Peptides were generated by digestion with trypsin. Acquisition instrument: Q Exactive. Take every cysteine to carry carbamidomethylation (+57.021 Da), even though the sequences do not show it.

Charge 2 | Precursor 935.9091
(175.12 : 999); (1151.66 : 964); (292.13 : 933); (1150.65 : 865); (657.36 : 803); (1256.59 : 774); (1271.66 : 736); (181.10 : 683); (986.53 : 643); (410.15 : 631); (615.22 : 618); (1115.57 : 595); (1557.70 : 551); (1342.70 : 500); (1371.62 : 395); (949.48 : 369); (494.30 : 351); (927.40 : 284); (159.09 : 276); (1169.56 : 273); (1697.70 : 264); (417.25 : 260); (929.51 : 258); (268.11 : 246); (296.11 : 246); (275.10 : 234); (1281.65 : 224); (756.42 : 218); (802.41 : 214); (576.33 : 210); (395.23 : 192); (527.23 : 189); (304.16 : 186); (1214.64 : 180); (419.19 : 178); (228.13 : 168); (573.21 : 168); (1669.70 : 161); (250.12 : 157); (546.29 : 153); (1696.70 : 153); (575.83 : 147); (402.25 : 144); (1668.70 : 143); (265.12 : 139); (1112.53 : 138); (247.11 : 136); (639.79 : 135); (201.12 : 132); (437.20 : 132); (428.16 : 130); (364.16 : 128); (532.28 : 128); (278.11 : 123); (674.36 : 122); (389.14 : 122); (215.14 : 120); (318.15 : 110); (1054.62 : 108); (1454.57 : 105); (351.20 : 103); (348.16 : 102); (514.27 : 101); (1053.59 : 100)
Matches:
#1 YQWDSGYFQQEIER with a sodium ion in place of a proton (+21.982 Da) (unlocalised) (prob. 90%)
Measured neutral mass: 1869.804 Da
Marked peaks: 159.09 immonium W | 175.12 y1 | 275.10 b2-NH3 | 292.13 b2 | 304.16 y2 | 417.25 y3 | 546.29 y4 | 615.22 b4 | 674.36 y5 | 802.41 y6 | 927.40 precursor-NH3²⁺ | 949.48 y7 | 1112.53 y8 | 1169.56 y9 | 1256.59 y10 | 1454.57 b11 | 1668.70 a13 | 1669.70 a13 isotope | 1696.70 b13 | 1697.70 b13 isotope